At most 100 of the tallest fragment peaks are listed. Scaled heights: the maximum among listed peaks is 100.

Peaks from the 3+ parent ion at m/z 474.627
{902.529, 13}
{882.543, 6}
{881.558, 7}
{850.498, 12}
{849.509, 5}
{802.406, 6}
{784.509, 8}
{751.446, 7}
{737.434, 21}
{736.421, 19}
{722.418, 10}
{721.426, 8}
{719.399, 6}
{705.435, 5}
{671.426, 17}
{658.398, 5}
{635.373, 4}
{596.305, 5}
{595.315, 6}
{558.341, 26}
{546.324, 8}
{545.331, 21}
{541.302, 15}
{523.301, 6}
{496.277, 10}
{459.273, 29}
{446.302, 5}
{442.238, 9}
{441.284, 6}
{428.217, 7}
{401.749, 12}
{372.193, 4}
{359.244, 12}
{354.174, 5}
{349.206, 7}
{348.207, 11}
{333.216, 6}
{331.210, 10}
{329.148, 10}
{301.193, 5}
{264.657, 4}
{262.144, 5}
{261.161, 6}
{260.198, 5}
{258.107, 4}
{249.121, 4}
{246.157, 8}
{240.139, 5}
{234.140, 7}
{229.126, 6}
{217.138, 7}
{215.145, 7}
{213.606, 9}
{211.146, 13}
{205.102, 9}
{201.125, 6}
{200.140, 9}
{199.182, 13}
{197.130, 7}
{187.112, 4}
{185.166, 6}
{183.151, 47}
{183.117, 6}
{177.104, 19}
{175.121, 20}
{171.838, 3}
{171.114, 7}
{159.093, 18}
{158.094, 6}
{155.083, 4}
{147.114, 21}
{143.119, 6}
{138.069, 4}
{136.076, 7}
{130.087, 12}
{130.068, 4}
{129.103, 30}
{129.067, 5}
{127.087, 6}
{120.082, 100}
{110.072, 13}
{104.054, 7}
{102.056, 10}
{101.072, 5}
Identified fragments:
mz,ion
175.121,y1
331.210,y3
459.273,y4
558.341,y5
671.426,y6
784.509,y7
881.558,y8
441.284,y8(2+)
171.114,b2
428.217,b4
541.302,b5
751.446,b7
158.094,y1-NH3
442.238,y4-NH3
143.119,a2
329.148,AEQ internal
101.072,immonium Q
102.056,immonium E
Matches:
1) VAEQIPLLVQGVR (99%)
PTMs: none; Matched intensity: 23%; Bond coverage: 9 of 12; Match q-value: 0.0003; Organism: Homo sapiens; Measured neutral mass: 1420.859 Da; Cleavage: one end was not made by the enzyme; Order not fixed by the main ion series: V1-A2, E3-Q4, G11-V12

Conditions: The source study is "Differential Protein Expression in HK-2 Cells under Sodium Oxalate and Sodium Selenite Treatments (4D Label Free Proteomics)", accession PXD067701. The biological source of the sample is Homo sapiens. Recorded for this sample: strain: HK-2; material: cells. Protease for the digest: trypsin. Fragmentation by HCD; spectra measured on Q Exactive.